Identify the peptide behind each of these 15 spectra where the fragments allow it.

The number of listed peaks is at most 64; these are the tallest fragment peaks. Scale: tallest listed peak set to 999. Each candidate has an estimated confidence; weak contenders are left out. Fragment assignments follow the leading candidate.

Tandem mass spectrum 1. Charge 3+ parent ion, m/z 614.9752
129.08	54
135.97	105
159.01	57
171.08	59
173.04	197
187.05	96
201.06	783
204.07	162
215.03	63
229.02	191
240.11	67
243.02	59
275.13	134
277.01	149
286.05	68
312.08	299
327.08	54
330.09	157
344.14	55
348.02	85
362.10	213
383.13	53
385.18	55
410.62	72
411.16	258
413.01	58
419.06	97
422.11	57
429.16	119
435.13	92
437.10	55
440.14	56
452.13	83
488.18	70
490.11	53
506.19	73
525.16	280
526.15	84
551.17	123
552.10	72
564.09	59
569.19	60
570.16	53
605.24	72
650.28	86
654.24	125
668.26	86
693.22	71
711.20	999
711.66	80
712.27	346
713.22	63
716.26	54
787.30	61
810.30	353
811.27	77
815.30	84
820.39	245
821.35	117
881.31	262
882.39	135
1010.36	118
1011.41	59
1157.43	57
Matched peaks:
204.07,y2 +GK
275.13,y3 +A
362.10,y4 +S
525.16,y5 +Y
654.24,y6 +E
711.20,y7 +G
810.30,y8 +V
881.31,y9 +A
1010.36,y10 +E
506.19,y10²⁺
1157.43,y11 +F
229.02,b2 +DL
330.09,b3 +T
429.16,b4 +V
820.39,b16²⁺
187.05,y2-NH3
344.14,y4-H2O
693.22,y7-H2O
312.08,b3-H2O
411.16,b4-H2O
668.26,b7-H2O
815.30,b8-H2O
201.06,a2
135.97,immonium Y
526.15,y5+i
882.39,y9+i
1011.41,y10+i
Putative peptide: DLTVVSAFEAVGEYSAGK
Certainty: 0.99
Precursor mass error: -0.5 ppm; Taxon: Trichodesmium erythraeum; Measured neutral mass: 1841.904 Da

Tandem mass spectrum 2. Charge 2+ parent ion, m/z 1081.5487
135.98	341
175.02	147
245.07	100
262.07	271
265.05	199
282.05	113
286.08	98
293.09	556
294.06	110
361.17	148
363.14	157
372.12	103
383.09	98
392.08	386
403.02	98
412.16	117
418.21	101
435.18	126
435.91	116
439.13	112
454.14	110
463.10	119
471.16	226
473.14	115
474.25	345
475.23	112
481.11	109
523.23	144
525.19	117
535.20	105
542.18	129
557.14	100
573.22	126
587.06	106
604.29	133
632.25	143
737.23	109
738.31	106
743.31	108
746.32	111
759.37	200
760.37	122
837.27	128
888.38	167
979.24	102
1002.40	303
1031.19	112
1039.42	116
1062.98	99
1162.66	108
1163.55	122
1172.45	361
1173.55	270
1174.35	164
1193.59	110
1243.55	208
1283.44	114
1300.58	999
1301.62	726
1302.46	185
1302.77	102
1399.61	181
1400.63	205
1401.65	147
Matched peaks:
175.02,y1 +R
262.07,y2 +S
361.17,y3 +V
474.25,y4 +L
573.22,y5 +V
759.37,y6 +W
888.38,y7 +E
1002.40,y8 +N
1172.45,y10 +GI
1243.55,y11 +A
1300.58,y12 +G
1399.61,y13 +V
293.09,b2 +YE
392.08,b3 +V
463.10,b4 +A
245.07,y2-NH3
265.05,a2
435.18,a4
475.23,y4+i
760.37,y6+i
1173.55,y10+i
1301.62,y12+i
Putative peptide: YEVAADNVGAGINEWVLVSR
Certainty: 0.99
Precursor mass error: +1.1 ppm; Taxon: Trichodesmium erythraeum; Measured neutral mass: 2161.083 Da

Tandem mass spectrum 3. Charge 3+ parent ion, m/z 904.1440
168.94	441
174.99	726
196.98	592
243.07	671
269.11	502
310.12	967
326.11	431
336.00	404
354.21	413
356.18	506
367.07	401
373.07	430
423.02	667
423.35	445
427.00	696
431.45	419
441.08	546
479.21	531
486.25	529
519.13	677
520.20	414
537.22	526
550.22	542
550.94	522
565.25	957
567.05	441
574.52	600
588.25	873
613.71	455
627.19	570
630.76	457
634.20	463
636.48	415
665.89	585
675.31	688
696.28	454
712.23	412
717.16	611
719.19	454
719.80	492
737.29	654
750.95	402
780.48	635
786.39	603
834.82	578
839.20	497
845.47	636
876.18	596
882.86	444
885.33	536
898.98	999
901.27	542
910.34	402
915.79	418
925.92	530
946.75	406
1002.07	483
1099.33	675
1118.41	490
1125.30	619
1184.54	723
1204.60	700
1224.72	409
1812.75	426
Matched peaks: none made
Putative peptide: no confident match
Measured neutral mass: 2709.410 Da

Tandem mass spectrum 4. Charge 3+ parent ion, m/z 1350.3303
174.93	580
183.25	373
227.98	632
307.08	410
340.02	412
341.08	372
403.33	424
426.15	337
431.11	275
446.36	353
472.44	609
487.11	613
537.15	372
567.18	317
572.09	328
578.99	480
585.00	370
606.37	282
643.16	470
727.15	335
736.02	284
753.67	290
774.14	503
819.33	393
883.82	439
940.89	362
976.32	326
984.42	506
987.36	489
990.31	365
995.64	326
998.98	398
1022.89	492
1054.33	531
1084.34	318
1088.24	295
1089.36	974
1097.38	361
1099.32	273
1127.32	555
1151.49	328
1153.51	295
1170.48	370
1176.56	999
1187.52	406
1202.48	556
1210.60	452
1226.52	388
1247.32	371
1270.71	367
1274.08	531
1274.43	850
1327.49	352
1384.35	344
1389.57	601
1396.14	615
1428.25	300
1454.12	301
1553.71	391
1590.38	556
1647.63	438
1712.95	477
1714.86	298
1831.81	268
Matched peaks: none made
Putative peptide: unidentified
Measured neutral mass: 4047.969 Da

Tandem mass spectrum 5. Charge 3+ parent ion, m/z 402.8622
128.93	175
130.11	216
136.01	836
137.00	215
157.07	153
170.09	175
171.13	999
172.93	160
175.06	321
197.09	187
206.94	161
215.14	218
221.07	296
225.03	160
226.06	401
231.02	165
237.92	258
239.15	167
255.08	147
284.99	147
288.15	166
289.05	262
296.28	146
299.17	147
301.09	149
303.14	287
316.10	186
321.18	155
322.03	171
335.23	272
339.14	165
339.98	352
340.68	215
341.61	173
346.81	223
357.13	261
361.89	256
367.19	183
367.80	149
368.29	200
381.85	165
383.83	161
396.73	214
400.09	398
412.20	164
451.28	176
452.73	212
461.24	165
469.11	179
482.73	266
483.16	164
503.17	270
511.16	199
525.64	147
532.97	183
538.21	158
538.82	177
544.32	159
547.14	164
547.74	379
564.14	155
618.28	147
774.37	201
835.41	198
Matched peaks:
175.06,y1 +R
303.14,y2 +Q
400.09,y3 +P
547.14,y4 +F
538.21,y8²⁺
231.02,b2 +MV
368.29,b3 +H
452.73,b7²⁺
157.07,y1-H2O
339.98,a3
136.01,immonium Y
Putative peptide: MVHEYFPQR
Certainty: 0.75
Alternative assignments: something unlisted, probability 0.25
Measured neutral mass: 1205.565 Da

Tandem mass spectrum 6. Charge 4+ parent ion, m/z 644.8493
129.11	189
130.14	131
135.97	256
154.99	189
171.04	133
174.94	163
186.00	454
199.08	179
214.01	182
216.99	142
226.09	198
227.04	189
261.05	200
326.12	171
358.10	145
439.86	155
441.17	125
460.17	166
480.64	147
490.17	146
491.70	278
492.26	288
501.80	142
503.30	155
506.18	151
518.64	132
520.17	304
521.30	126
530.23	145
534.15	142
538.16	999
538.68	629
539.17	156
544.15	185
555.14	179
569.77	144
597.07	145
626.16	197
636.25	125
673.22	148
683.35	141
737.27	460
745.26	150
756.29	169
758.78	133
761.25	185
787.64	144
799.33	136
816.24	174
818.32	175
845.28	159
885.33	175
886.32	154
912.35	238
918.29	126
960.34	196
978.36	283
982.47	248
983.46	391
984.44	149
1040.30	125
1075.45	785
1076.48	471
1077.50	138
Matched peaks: none made
Putative peptide: no peptide assigned
Measured neutral mass: 2575.368 Da

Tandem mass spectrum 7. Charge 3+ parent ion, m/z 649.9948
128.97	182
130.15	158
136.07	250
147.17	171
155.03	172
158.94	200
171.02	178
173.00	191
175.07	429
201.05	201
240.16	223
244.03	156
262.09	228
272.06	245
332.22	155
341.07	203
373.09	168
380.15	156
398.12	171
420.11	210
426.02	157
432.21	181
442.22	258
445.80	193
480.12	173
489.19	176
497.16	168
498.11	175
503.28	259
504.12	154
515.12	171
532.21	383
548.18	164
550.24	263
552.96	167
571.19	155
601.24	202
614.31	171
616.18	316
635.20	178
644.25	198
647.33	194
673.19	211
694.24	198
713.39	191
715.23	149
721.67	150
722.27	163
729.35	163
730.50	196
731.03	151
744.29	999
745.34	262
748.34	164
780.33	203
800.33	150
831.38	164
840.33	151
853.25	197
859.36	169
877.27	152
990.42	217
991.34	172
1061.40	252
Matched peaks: none made
Putative peptide: unassigned
Measured neutral mass: 1946.963 Da

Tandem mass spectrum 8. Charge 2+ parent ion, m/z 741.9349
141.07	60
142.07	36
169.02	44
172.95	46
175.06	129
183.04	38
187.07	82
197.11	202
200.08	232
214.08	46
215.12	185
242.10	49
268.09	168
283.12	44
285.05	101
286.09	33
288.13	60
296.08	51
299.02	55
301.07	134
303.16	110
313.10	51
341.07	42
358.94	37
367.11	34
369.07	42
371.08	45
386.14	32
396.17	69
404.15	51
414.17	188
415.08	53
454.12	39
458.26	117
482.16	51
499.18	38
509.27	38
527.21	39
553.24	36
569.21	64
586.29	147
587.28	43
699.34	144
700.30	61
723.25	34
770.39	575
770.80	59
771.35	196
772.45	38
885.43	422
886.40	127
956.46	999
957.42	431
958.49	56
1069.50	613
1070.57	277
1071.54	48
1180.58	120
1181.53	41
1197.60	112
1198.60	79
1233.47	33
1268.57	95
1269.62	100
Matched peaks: none made
Putative peptide: not identified
Measured neutral mass: 1481.855 Da

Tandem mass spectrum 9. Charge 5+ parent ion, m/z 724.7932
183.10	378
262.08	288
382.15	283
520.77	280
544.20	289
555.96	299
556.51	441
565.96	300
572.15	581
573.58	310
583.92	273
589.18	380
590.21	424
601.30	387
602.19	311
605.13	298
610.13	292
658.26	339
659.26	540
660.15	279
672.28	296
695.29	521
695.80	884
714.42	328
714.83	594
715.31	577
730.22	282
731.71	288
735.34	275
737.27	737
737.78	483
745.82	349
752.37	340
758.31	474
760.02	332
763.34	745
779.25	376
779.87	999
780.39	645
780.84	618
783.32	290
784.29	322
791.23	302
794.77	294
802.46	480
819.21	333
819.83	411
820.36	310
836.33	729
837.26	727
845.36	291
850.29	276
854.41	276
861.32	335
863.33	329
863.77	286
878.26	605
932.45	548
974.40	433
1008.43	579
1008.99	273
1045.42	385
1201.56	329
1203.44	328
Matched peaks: none made
Putative peptide: unassigned
Measured neutral mass: 3618.930 Da

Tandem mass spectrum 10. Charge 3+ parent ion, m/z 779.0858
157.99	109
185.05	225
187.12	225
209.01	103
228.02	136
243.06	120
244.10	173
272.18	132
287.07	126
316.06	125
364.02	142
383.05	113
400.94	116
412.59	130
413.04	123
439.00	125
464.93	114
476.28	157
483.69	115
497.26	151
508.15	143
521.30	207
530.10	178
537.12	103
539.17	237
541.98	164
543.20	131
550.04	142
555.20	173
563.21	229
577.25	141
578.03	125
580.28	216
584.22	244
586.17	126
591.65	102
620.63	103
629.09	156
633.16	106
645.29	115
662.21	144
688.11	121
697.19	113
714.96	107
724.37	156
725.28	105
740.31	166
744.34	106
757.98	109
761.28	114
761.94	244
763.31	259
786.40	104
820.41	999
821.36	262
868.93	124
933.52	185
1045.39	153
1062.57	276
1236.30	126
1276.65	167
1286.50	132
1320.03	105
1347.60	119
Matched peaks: none made
Putative peptide: not identified
Measured neutral mass: 2334.236 Da

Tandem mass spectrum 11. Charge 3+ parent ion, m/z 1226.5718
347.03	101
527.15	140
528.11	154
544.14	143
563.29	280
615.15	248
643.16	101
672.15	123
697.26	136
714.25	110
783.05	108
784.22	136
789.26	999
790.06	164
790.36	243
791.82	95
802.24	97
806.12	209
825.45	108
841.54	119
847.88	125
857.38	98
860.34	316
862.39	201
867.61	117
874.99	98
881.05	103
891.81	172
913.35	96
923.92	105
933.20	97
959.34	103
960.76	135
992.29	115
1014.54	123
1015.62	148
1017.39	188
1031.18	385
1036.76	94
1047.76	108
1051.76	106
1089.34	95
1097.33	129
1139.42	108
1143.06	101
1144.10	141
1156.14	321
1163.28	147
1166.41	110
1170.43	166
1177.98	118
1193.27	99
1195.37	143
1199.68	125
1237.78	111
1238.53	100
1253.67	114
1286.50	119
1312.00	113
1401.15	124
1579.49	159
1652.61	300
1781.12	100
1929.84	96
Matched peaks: none made
Putative peptide: unassigned
Measured neutral mass: 3676.694 Da

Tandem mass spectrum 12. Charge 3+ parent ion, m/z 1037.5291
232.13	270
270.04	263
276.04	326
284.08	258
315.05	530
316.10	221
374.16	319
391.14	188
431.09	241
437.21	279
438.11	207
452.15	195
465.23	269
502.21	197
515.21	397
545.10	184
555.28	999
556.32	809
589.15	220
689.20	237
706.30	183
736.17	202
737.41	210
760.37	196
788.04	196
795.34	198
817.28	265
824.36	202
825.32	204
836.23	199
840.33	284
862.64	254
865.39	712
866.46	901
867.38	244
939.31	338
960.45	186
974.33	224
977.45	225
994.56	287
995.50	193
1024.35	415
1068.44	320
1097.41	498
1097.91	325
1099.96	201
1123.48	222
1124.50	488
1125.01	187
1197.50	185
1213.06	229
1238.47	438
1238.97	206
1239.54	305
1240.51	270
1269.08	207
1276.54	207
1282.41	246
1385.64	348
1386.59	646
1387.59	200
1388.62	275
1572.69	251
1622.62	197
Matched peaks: none made
Putative peptide: none found
Measured neutral mass: 3109.565 Da

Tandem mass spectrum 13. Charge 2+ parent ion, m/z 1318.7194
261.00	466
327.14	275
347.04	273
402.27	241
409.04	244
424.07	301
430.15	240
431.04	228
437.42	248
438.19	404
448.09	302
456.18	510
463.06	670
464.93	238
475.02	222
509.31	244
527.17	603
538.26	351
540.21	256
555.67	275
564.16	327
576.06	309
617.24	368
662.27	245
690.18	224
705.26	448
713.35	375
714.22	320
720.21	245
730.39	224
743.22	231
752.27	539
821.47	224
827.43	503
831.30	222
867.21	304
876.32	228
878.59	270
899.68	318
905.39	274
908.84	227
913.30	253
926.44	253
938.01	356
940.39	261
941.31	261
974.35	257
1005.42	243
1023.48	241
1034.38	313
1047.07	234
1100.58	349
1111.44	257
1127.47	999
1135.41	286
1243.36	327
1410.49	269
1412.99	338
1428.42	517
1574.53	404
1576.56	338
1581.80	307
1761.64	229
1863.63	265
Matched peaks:
430.15,y4
527.17,y5 +P
713.35,y7 +GE
720.21,y14²⁺
876.32,y18²⁺
1127.47,b12
509.31,y5-H2O
940.39,b10-NH3
730.39,a7
Putative peptide: VLGYNNPGAAVAAVDGLVEIGEPAVLK
Certainty: 0.70
Alternative assignments: something unlisted, probability 0.30
Measured neutral mass: 2635.424 Da

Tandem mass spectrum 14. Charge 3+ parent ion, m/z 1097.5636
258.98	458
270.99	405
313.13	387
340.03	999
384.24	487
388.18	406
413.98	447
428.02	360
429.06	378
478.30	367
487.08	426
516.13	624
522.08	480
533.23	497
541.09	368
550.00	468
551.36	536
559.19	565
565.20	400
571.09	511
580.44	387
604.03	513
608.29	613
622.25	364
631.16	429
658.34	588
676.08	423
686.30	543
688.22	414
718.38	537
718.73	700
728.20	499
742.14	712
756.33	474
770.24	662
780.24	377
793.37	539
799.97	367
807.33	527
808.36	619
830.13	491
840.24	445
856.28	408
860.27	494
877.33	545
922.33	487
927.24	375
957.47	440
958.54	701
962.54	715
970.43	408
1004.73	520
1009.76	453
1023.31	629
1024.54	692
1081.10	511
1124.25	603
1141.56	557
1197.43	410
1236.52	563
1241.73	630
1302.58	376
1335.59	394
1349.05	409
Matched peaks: none made
Putative peptide: not identified
Measured neutral mass: 3289.669 Da

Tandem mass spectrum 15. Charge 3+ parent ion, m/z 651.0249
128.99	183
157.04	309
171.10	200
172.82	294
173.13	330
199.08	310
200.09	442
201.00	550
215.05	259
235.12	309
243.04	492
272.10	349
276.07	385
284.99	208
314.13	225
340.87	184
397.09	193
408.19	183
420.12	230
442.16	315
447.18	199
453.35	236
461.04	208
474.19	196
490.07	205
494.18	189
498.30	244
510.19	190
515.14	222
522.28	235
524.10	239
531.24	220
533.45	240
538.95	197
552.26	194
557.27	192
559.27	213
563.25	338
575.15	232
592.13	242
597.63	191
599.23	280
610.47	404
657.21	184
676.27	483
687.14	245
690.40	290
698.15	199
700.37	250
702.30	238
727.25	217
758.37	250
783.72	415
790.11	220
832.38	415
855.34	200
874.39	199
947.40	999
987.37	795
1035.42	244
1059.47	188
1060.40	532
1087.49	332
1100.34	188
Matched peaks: none made
Putative peptide: unassigned
Measured neutral mass: 1950.053 Da

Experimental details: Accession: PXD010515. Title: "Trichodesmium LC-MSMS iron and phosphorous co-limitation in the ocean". This sample is of Trichodesmium erythraeum IMS101 origin. Recorded for this sample: strain: IMS101. Proteolytic enzyme: trypsin. Acquisition instrument: Orbitrap Fusion. Expect fragment mass errors of up to 0.5 m/z.